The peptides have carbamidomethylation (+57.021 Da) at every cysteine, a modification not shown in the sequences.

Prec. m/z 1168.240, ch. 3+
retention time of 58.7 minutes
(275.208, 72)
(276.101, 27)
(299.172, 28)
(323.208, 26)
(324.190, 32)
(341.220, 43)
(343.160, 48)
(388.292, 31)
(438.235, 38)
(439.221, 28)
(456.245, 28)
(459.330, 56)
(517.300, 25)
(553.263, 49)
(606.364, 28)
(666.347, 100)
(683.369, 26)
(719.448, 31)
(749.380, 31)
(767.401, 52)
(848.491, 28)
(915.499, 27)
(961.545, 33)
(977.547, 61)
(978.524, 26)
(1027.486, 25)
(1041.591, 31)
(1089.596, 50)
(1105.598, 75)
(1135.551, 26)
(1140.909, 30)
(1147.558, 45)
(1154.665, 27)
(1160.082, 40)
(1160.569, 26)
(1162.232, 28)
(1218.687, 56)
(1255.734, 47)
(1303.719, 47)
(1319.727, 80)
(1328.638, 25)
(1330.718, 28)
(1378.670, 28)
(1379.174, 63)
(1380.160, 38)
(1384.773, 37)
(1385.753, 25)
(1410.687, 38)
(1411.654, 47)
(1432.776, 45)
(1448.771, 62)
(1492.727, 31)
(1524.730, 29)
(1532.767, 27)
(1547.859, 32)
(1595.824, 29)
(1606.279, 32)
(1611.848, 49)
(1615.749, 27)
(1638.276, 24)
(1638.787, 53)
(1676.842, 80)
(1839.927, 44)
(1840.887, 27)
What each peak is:
275.208,y2 +KK
388.292,y3 +L
459.330,y4 +A
606.364,y5 +M[Oxidation]
719.448,y6 +L
848.491,y7 +E
977.547,y8 +E
1105.598,y9 +Q
1218.687,y10 +L
1319.727,y11 +T
1448.771,y12 +E
1611.848,y13 +Y
1410.687,y23²⁺
1638.276,y27²⁺
341.220,b3 +QVL
456.245,b4 +D
683.369,b6 +NL
1041.591,y9-CH4SO
1255.734,y11-CH4SO
1384.773,y12-CH4SO
1378.670,y23-CH4SO²⁺
323.208,b3-H2O
324.190,b3-NH3
438.235,b4-H2O
439.221,b4-NH3
553.263,b5-NH3
666.347,b6-NH3
767.401,b7-NH3
1615.749,b14-NH3
1162.232,prec-H2O³⁺
343.160,internal-LDN
1379.174,y23-CH4SO²⁺ 13C
1638.787,y27²⁺ 13C
Candidate sequences:
- QVLDNLTM[Oxidation]EKSDLEMQYETLQEELM[Oxidation]ALKK (confidence 55%)
- QVLDNLTMEKSDLEM[Oxidation]QYETLQEELM[Oxidation]ALKK (confidence 40%)
Same sequence; the site is what is uncertain.
Precursor neutral mass: 3501.698 Da

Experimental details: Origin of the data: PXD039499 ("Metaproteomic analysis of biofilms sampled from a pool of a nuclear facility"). Recorded for this sample: organism: biofilm bacterial community (Sphingomonas, Caulobacter, Acidovorax); material: biofilm scraped from pool wall; setting: storage pool for radioactive materials in a nuclear facility. The protein sample was treated with trypsin for digestion. The peptides were measured on Q Exactive HF.